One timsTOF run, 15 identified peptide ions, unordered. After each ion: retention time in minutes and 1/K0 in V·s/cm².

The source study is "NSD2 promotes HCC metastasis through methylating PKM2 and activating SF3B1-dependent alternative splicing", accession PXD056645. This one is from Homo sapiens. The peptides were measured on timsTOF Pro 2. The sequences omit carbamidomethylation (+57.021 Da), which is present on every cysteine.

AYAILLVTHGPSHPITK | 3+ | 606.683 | 33.6 min | 0.882
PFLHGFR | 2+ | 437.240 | 24.6 min | 0.813
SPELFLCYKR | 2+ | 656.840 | 34.5 min | 0.950
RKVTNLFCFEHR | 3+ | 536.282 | 24.0 min | 0.861
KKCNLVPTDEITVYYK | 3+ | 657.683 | 32.2 min | 0.913
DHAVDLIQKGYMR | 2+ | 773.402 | 26.4 min | 1.058
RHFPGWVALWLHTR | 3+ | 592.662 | 45.9 min | 0.894
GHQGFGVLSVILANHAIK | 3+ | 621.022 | 50.0 min | 0.958
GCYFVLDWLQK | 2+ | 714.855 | 56.8 min | 0.985
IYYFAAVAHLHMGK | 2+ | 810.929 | 41.5 min | 1.132
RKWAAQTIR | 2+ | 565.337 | 10.3 min | 0.913
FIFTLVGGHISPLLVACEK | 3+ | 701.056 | 56.3 min | 1.010
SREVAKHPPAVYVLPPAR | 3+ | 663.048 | 22.8 min | 0.866
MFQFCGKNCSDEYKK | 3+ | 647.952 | 20.5 min | 0.857
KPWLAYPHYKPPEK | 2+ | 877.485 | 23.5 min | 1.142